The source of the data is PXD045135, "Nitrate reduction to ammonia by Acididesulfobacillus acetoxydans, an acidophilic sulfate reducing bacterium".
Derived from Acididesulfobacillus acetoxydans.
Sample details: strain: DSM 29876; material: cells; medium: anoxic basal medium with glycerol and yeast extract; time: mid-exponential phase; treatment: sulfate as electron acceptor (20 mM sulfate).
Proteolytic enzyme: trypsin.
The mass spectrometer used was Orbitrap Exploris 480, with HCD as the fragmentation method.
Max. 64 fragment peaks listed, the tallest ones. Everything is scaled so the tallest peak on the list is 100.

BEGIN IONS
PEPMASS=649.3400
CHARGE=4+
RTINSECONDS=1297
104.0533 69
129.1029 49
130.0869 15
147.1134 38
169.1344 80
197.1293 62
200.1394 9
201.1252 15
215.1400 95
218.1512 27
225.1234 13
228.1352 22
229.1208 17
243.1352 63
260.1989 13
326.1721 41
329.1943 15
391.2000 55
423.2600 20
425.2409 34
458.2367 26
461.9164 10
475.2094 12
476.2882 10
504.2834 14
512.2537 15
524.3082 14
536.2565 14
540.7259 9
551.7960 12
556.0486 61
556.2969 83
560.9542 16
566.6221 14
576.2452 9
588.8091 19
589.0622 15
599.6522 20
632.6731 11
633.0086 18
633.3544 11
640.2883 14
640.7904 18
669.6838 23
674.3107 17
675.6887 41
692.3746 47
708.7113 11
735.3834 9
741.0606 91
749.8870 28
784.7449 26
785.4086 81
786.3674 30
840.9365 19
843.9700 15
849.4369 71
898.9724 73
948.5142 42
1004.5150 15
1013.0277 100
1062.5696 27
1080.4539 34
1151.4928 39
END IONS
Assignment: EIMPVEVVQADGTRAPVKTDEGPR
Posterior probability: 99%
Calculated mass: 2593.3170 Da | Share of listed intensity explained: 73% | Backbone bonds with an ion: 13 of 23 | Species: Acididesulfobacillus acetoxydans | Observed mass: 2593.331 Da | Residues whose order the peaks leave open: E1-I2, G12-K18, T19-D20, G22-R24
Fragment annotation: M immonium (104.0533) | int(PV-CO) (169.1344) | int(PV) (197.1293) | int(VQ-CO) (200.1394) | int(VE-CO) (201.1252) | a2 (215.1400) | b2-H2O (225.1234) | int(VQ) (228.1352) | int(VE) (229.1208) | b2 (243.1352) | int(PVE) (326.1721) | y3 (329.1943) | int(PVEV) (425.2409) | y4 (458.2367) | y13+++ (461.9164) | int(PVEVV) (524.3082) | y21++++ (556.0486) | y21++++ isotope (556.2969) | y16+++ (566.6221) | y22++++ (588.8091) | y22++++ isotope (589.0622) | y17+++ (599.6522) | y18+++ (632.6731) | y18+++ isotope (633.0086) | y6 (674.3107) | y19+++ (675.6887) | y13++ (692.3746) | y20+++ (708.7113) | y21+++ (741.0606) | y14++ (749.8870) | y22+++ (784.7449) | y15++ (785.4086) | y16++ (849.4369) | y17++ (898.9724) | y18++ (948.5142) | y19-NH3++ (1004.5150) | y19++ (1013.0277) | y20++ (1062.5696)